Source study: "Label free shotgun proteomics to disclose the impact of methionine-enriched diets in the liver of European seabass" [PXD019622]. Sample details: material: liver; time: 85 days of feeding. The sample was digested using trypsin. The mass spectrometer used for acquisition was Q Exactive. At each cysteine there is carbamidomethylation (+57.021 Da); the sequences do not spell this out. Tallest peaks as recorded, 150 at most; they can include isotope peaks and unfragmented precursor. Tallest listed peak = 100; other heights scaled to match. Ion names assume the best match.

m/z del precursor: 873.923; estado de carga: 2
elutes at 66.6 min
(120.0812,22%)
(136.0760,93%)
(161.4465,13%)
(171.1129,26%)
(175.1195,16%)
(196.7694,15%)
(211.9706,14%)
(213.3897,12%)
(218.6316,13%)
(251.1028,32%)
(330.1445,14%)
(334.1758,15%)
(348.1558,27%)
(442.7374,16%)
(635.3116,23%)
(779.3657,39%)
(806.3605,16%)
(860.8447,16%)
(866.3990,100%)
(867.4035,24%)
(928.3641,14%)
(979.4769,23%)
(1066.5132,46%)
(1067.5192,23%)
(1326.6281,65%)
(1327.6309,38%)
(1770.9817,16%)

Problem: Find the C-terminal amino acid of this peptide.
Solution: Arginine, symbol R.

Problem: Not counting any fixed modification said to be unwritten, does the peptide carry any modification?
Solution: None.

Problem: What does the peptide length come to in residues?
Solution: The peptide is 18 residues long.

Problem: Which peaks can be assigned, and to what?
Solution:
| m/z | ion |
|---|---|
| 175.1195 | y1 +R |
| 635.3116 | y7 |
| 779.3657 | y9 +GS |
| 866.3990 | y10 +S |
| 979.4769 | y11 +I |
| 1066.5132 | y12 +S |
| 1326.6281 | y14 +PY |
| 171.1129 | b2 +GL |
| 334.1758 | b3 +Y |
| 251.1028 | int YS |
| 330.1445 | int YSP-18 |
| 348.1558 | int YSP |
| 136.0760 | Imm-Y |
| 867.4035 | y10+i |
| 1067.5192 | y12+i |
| 1327.6309 | y14+i |

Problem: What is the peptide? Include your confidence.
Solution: {"GLYSPYSISGSGSATGSR": "99%"}

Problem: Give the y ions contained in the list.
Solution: y1, y7, y9, y10, y11, y12 and y14.

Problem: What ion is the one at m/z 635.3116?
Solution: m/z 635.3116 is identified as y7, representing the last 7 residues (GSATGSR), charge 1+.

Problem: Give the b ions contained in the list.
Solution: b2 and b3.

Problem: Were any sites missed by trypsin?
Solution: Zero missed sites.